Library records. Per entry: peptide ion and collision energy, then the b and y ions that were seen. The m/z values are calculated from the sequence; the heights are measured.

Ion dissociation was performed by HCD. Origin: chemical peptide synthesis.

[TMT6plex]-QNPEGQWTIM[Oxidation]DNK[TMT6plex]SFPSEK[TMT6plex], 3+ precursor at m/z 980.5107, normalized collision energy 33
358.229	32	b(1)
376.276	24	y(1)
472.272	53	b(2)
505.318	6	y(2)
592.350	3	y(3)
640.884	9	y(7)²⁺
689.403	62	y(4)
697.906	100	y(8)²⁺
755.419	13	y(9)²⁺
828.937	6	y(10)²⁺
836.472	15	y(5)
883.447	15	b(6)
885.479	4	y(11)²⁺
923.504	15	y(6)
936.003	4	y(12)²⁺
1009.014	7	b(13)²⁺
1029.042	5	y(13)²⁺
1052.530	5	b(14)²⁺
1069.526	5	b(7)
1121.583	4	y(15)²⁺
1126.065	7	b(15)²⁺
1170.574	5	b(8)
1234.630	10	y(17)²⁺
1283.658	6	b(9)
1291.652	7	y(18)²⁺
1394.804	4	y(8)
1545.720	4	b(11)

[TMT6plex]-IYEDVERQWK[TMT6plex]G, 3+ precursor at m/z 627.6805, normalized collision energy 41
343.254	51	b(1)
433.297	44	y(2)
452.272	25	y(5)²⁺
506.318	18	b(2)
516.793	6	y(6)²⁺
566.327	73	y(7)²⁺
567.803	13	b(7)²⁺
619.377	35	y(3)
623.841	11	y(8)²⁺
631.833	4	b(8)²⁺
635.360	23	b(3)
688.362	6	y(9)²⁺
747.435	25	y(4)
750.387	100	b(4)
769.894	23	y(10)²⁺
849.456	22	b(5)
978.498	13	b(6)

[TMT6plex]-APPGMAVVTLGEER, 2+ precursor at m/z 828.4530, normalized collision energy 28
175.119	7	y(1)
301.207	46	b(1)
304.162	8	y(2)
398.260	4	b(2)
490.226	2	y(4)
629.827	4	y(12)²⁺
678.353	100	y(13)²⁺
683.375	1	b(5)
704.357	2	y(6)
754.412	2	b(6)
803.426	5	y(7)
853.480	3	b(7)
902.494	1	y(8)
952.549	2	b(8)
973.531	2	y(9)
1053.596	2	b(9)
1161.593	1	y(11)
1258.646	4	y(12)
1352.745	1	b(12)
1355.699	20	y(13)
1481.787	1	b(13)

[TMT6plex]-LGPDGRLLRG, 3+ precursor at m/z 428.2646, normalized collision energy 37
232.140	3	y(2)
307.708	18	y(5)²⁺
336.219	100	y(6)²⁺
343.254	11	b(1)
345.224	9	y(3)
400.276	24	b(2)
413.243	5	b(6)²⁺
442.259	2	y(8)²⁺
458.309	16	y(4)
469.785	1	b(7)²⁺
470.770	5	y(9)²⁺
526.327	2	b(8)²⁺
612.355	20	b(4)
669.377	1	b(5)

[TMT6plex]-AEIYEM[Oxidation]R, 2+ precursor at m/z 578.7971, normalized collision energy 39
175.119	94	y(1)
301.207	39	b(1)
322.154	42	y(2)
430.250	94	b(2)
543.334	100	b(3)
706.397	58	b(4)
835.440	83	b(5)

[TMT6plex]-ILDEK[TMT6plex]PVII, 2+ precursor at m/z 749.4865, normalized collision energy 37
245.186	6	y(2)
343.254	43	b(1)
344.254	5	y(3)
441.307	7	y(4)
456.338	17	b(2)
529.337	53	b(5)²⁺
571.365	59	b(3)
577.863	19	b(6)²⁺
578.363	8	y(8)²⁺
627.397	100	b(7)²⁺
683.939	55	b(8)²⁺
700.408	20	b(4)
798.565	12	y(5)
927.608	17	y(6)
1042.635	9	y(7)
1057.666	4	b(5)
1155.719	16	y(8)
1253.787	1	b(7)

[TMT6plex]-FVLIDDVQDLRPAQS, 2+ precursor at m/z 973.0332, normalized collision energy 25
234.108	2	y(2)
377.239	20	b(1)
402.198	16	y(4)
476.307	22	b(2)
558.299	6	y(5)
589.391	20	b(3)
671.383	100	y(6)
702.475	17	b(4)
772.438	16	b(11)²⁺
786.410	5	y(7)
817.502	25	b(5)
914.469	5	y(8)
920.512	12	b(14)²⁺
932.529	23	b(6)
1013.537	22	y(9)
1031.597	5	b(7)
1128.564	14	y(10)
1159.656	2	b(8)
1243.591	6	y(11)
1274.683	33	b(9)
1356.675	5	y(12)
1387.767	2	b(10)
1469.759	6	y(13)
1568.828	2	y(14)

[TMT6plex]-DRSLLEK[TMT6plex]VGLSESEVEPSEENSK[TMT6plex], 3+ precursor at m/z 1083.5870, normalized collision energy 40
345.197	37	b(1)
376.276	65	y(1)
463.308	46	y(2)
501.298	18	b(2)
510.264	7	y(7)²⁺
577.351	50	y(3)
588.330	5	b(3)
650.903	37	b(7)²⁺
700.437	17	b(8)²⁺
701.414	8	b(4)
706.393	41	y(4)
728.948	29	b(9)²⁺
785.490	18	b(10)²⁺
814.498	14	b(5)
829.006	8	b(11)²⁺
835.436	16	y(5)
893.527	19	b(12)²⁺
922.468	18	y(6)
937.043	16	b(13)²⁺
943.541	38	b(6)
1001.565	52	b(14)²⁺
1019.521	100	y(7)
1051.099	7	b(15)²⁺
1115.620	20	b(16)²⁺
1148.563	15	y(8)
1247.632	7	y(9)

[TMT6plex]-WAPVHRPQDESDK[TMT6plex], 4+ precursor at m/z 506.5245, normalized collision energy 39
376.276	44	y(1)
401.231	4	b(8)³⁺
410.737	2	b(5)²⁺
416.250	22	b(1)
439.574	13	b(9)³⁺
447.563	4	y(9)³⁺
482.588	2	b(10)³⁺
487.287	100	b(2)
488.788	6	b(6)²⁺
491.303	26	y(2)
524.261	1	y(7)²⁺
537.314	1	b(7)²⁺
578.335	23	y(3)
584.339	3	b(3)
601.343	4	b(8)²⁺
602.312	9	y(8)²⁺
658.857	18	b(9)²⁺
670.841	32	y(9)²⁺
683.408	11	b(4)
707.377	6	y(4)
720.376	7	y(10)²⁺
723.378	3	b(10)²⁺
768.902	3	y(11)²⁺
804.421	1	y(12)²⁺
822.404	2	y(5)
1047.516	4	y(7)

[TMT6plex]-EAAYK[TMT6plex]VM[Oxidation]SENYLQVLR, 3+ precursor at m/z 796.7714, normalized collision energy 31
175.119	100	y(1)
359.213	50	b(1)
511.308	50	b(5)²⁺
560.842	100	b(6)²⁺
905.520	50	y(7)
1001.521	50	b(13)²⁺

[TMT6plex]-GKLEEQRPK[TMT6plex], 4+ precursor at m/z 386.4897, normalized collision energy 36
237.168	5	y(2)²⁺
315.218	4	y(3)²⁺
376.276	12	y(1)
379.248	33	y(4)²⁺
415.287	100	b(2)
443.769	42	y(5)²⁺
473.328	43	y(2)
508.290	56	y(6)²⁺
528.371	11	b(3)
564.832	21	y(7)²⁺

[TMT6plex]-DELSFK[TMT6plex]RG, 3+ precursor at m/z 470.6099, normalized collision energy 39
232.140	9	y(2)
345.197	64	b(1)
368.737	8	y(4)²⁺
412.253	8	y(5)²⁺
468.795	53	y(6)²⁺
474.240	100	b(2)
533.316	71	y(7)²⁺
587.324	43	b(3)
589.845	29	b(6)²⁺
674.356	44	b(4)
821.424	5	b(5)
823.499	6	y(5)

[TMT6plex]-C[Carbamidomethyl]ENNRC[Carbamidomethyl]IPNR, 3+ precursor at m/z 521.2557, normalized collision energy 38
175.119	88	y(1)
193.611	13	y(3)²⁺
289.162	9	y(2)
386.215	100	y(3)
390.201	21	b(1)
452.219	31	b(5)²⁺
465.240	8	y(7)²⁺
499.299	21	y(4)
519.243	28	b(2)
522.262	36	y(8)²⁺
532.234	59	b(6)²⁺
586.783	10	y(9)²⁺
588.776	46	b(7)²⁺
633.286	14	b(3)
659.329	42	y(5)
694.324	66	b(9)²⁺
747.329	10	b(4)